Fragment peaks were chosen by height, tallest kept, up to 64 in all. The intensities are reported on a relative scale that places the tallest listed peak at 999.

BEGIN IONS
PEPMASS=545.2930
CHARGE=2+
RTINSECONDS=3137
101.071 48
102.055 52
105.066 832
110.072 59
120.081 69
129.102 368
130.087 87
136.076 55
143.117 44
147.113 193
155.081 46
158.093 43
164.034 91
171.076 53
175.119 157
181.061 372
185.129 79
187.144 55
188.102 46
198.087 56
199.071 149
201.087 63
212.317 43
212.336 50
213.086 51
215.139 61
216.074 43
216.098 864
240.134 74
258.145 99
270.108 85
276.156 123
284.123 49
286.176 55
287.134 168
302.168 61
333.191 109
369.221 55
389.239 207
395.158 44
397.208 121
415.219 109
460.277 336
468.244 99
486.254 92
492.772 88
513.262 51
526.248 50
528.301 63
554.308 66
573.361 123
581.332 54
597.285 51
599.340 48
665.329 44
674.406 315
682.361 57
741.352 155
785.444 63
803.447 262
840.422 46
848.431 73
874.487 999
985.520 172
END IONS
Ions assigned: 147.113 = y1; 276.156 = y2; 389.239 = y3; 460.277 = y4; 573.361 = y5; 674.406 = y6; 803.447 = y7; 874.487 = y8; 216.098 = b2; 287.134 = b3; 129.102 = y1-H2O; 130.087 = y1-NH3; 258.145 = y2-H2O; 785.444 = y7-H2O; 985.520 = y9-NH3; 492.772 = y9-H2O++; 198.087 = b2-H2O; 199.071 = b2-NH3; 270.108 = b3-NH3; 188.102 = a2; 185.129 = int(IA); 187.144 = int(TI-CO); 201.087 = int(AE); 215.139 = int(TI); 286.176 = int(TIA); 415.219 = int(AETI); 101.071 = Imm-Q; 102.055 = Imm-E
Peptide matches: {"SQAETIALEK": 0.99}
Modifications: none
Chemical formula: C46H80N12O18
Calculated monoisotopic mass: 1088.5714 Da
Source protein: Homeobox protein cut-like 1 (Cux1, P53564)
Position in protein: 155-164
Species: Mus musculus
Neutral mass: 1088.571 Da
Probable co-eluting peptide: RPSTSPDVLQGQPPR, charge 3, m/z 545.63; its peaks: 175.119 = y1; 369.221 = y3; 682.361 = y6; 741.352 = b7; 840.422 = b8

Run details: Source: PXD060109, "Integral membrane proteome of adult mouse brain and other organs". The sample was taken from Mus musculus. Conditions of this sample: genotype: wild type; material: intestine; extract: integral membrane fraction (carbonate-extracted); time: adult. The digestion used trypsin.